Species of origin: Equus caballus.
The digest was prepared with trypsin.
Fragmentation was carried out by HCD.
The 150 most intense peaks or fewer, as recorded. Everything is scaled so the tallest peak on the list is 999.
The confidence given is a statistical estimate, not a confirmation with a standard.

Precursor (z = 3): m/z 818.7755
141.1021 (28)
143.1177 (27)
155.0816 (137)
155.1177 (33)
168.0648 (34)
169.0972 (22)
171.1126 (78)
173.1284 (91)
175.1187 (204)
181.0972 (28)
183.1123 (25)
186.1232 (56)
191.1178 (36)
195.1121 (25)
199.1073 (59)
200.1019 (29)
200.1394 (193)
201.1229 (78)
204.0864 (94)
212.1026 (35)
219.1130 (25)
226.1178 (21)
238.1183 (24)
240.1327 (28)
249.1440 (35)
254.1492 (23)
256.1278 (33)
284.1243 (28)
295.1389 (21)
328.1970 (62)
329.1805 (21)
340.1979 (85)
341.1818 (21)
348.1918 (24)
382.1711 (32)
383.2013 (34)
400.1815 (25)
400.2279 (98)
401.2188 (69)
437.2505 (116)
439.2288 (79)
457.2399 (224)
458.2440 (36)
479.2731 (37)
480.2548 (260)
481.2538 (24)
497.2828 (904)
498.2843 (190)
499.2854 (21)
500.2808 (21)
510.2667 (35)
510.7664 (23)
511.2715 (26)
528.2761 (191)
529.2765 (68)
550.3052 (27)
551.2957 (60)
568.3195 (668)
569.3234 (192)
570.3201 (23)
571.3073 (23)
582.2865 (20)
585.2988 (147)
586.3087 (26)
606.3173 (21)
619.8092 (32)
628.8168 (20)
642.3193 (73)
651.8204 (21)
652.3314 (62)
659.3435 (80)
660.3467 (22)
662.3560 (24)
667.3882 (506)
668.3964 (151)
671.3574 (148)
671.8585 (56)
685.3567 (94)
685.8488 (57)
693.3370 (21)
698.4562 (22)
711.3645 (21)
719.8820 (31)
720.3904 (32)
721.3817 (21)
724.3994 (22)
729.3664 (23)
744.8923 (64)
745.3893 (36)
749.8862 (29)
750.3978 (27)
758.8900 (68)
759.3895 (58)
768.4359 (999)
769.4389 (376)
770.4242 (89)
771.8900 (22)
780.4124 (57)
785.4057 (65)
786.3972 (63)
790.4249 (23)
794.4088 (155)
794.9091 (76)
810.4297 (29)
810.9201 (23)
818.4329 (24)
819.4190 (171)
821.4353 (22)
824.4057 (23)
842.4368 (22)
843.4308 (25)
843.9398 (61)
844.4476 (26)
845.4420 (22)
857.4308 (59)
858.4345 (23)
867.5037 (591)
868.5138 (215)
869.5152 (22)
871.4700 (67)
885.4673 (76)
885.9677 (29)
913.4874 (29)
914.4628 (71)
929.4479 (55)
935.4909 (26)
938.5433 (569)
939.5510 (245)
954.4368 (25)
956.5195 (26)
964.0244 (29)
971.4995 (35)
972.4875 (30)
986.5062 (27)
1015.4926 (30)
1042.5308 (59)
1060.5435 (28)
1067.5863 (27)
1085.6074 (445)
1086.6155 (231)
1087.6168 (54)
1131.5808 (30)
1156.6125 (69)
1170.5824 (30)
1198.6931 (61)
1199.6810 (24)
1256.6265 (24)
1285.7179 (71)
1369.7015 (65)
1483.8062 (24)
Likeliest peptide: GAAKEAGGKSGGPTSLFAVTVAPPGAR
Assignment confidence: almost certain
Backbone bonds with an ion: 18 of 26
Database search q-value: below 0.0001
From protein: Heterogeneous nuclear ribonucleoprotein U (HNRNPU, A0A9L0RMH2)
Fragment assignments: y8 768.44 | y5 497.28 | y6 568.32 | y9 867.50 | y10 938.54 | y7 667.39 | y11 1085.61 | y8 13C 769.44 | y5-NH3 480.25 | y10 13C 939.55 | y11 13C 1086.62 | b5 457.24 | y9 13C 868.51 | y1 175.12 | AK internal 200.14 | y6 13C 569.32 | b6 528.28 | y5 13C 498.28 | b18²⁺ 794.41 | y7 13C 668.40 | b7 585.30 | GP internal 155.08 | y4 400.23 | b16²⁺ 685.36 | SL-CO internal 173.13 | b5-H2O 439.23 | SL internal 201.12 | AV internal 171.11 | b20-H2O²⁺ 885.47 | b18²⁺ 13C 794.91 | b8 642.32 | b11 914.46 | y13 1285.72 | b17²⁺ 758.89 | b6 13C 529.28 | b16 1369.70 | b18-H2O²⁺ 785.41 | b4 328.20 | y12 1198.69 | b19²⁺ 843.94 | y6-NH3 551.30 | PT internal 199.11 | b17²⁺ 13C 759.39 | GK internal 186.12 | y11 13C2 1087.62 | b5 13C 458.24 | FA-CO internal 191.12 | b6-H2O 510.27 | GGP internal 212.10 | y5²⁺ 249.14 | y4-NH3 383.20 | b6-NH3²⁺ 256.13 | b15-H2O²⁺ 619.81 | b20-H2O²⁺ 13C 885.97 | y21²⁺ 964.02 | b3 200.10 | b17-H2O²⁺ 749.89 | AP-CO internal 141.10 | PT-H2O internal 181.10 | AV-CO internal 143.12 | b19²⁺ 13C 844.45 | b21-NH3²⁺ 935.49 | FA internal 219.11 | PP internal 195.11 | SL-H2O internal 183.11 | b15 1256.63 | y5-NH3 13C 481.25 | SLF internal 348.19 | y17-H2O²⁺ 790.42 | y9 13C2 869.52 | AP internal 169.10 | AKE internal 329.18 | PGA internal 226.12 | y5 13C2 499.29 | a6 500.28 | b15²⁺ 628.82